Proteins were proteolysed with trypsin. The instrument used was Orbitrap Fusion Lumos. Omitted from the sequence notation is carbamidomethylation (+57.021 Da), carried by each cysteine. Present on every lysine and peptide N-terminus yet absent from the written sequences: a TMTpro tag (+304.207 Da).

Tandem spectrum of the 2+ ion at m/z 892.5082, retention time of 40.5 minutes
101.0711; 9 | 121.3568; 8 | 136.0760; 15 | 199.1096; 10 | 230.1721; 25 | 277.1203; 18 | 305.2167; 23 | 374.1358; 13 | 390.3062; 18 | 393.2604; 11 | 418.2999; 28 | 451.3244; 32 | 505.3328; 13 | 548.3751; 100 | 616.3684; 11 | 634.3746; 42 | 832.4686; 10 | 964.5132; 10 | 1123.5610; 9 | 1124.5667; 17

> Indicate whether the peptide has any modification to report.
No modification to report.

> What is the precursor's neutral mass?
1783.002 Da, the result of (m/z minus 1.00728) times 2.

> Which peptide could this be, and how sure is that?
LSEPTMCIPK [99%]

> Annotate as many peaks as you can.
internal PT = 199.11 | tag ion = 305.22 | a1 = 390.31 | b1 = 418.30 | y1 = 451.32 | b2 = 505.33 | y2 = 548.38 | b3-H2O = 616.37 | b3 = 634.37 | b5 = 832.47 | b7 = 1123.56

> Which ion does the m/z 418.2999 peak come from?
m/z 418.2999 = b1; the first residue (L), charge 1+.

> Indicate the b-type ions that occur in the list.
b1, b2, b3, b5 and b7.